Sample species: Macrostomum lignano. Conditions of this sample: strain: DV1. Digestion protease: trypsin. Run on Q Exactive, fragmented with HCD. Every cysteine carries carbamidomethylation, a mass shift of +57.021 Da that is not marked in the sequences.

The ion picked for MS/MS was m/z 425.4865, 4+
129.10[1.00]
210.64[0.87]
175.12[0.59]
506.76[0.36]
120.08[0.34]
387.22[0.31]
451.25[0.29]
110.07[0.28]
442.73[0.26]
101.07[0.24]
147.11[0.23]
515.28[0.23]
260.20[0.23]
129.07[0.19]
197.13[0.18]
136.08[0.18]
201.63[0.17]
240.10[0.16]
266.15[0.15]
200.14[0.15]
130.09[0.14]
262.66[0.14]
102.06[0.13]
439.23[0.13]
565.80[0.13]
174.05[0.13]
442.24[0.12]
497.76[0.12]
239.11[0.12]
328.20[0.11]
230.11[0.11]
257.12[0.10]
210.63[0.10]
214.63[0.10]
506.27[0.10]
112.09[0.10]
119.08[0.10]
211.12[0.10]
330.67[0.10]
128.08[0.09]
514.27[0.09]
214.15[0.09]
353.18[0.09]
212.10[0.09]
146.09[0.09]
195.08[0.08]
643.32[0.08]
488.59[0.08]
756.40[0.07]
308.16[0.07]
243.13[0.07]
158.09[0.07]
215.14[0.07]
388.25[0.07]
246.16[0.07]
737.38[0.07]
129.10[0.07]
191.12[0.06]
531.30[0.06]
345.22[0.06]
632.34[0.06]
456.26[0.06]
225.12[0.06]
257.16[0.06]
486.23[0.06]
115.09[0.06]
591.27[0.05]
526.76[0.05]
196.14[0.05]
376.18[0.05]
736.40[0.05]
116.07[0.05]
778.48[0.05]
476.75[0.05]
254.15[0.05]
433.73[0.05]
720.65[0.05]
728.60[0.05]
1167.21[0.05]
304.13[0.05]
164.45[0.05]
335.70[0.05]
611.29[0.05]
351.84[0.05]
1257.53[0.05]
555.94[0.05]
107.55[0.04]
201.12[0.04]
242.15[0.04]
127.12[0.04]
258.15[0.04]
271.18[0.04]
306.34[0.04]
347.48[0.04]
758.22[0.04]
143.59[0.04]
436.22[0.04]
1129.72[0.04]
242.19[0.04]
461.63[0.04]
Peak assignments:
y1 175.12
y8-NH3^2+ 506.76
y6^2+ 387.22
y7^2+ 451.25
y7-NH3^2+ 442.73
imm(Q) 101.07
y8^2+ 515.28
y3^2+ 201.63
y4^2+ 266.15
b2 200.14
imm(E) 102.06
b4-NH3 439.23
y9^2+ 565.80
y7-H2O^2+ 442.24
b3 328.20
y8-H2O^2+ 506.27
imm(R-NH3) 112.09
y5^2+ 330.67
y4-NH3 514.27
y5-NH3 643.32
y6-NH3 756.40
y1-NH3 158.09
y4 531.30
b4 456.26
int. EEAR 486.23
b6^2+ 335.70
Candidate peptides:
  AKQQLTQQLEEARR 99%
Matched intensity: 35% | Precursor neutral mass: 1697.917 Da | Residues the ladder does not order: A1-K2, A12-R13